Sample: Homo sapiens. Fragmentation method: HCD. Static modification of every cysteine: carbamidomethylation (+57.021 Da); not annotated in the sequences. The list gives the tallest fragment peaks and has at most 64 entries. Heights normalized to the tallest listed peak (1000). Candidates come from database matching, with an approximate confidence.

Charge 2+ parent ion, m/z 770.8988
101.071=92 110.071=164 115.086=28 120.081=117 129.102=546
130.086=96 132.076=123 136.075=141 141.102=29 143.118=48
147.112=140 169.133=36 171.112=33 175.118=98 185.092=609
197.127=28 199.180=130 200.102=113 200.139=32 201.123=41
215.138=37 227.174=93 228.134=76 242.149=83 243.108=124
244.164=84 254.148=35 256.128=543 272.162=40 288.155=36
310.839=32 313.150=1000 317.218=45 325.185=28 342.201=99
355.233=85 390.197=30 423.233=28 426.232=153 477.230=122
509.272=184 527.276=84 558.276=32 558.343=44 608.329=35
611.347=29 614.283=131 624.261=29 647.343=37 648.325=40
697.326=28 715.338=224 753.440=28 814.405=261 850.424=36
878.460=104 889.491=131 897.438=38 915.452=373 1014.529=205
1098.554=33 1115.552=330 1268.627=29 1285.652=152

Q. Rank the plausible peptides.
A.
- [Acetyl]-AAAGLTVTVTHSNEK [near certain, 99%]

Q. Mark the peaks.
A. 313.150 b4; 185.092 b2; 129.102 y1-H2O; 256.128 b3; 915.452 y8; 1115.552 y10; 814.405 y7; 715.338 y6; 1014.529 y9; 509.272 b6-H2O; 110.071 imm H; 426.232 b5; 1285.652 y12; 147.112 y1; 614.283 y5; 477.230 y4; 200.102 AAG internal; 130.086 y1-NH3; 527.276 b6; 242.149 AGL internal; 228.134 a3; 143.118 GL-CO internal; 201.123 TV internal; 897.438 y8-H2O; 215.138 LT internal; 608.329 b7-H2O; 171.112 GL internal; 1098.554 y10-NH3; 390.197 y3; 1268.627 y12-NH3; 697.326 y6-H2O; 197.127 LT-H2O internal

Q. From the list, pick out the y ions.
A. y1, y3, y4, y5, y6, y7, y8, y9, y10 and y12.

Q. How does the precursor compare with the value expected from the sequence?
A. Since the calculated m/z is 770.9019, the error works out to -4.0 ppm.

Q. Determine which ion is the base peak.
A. m/z 313.150, ion b4, the first 4 residues (AAAG), charge 1+.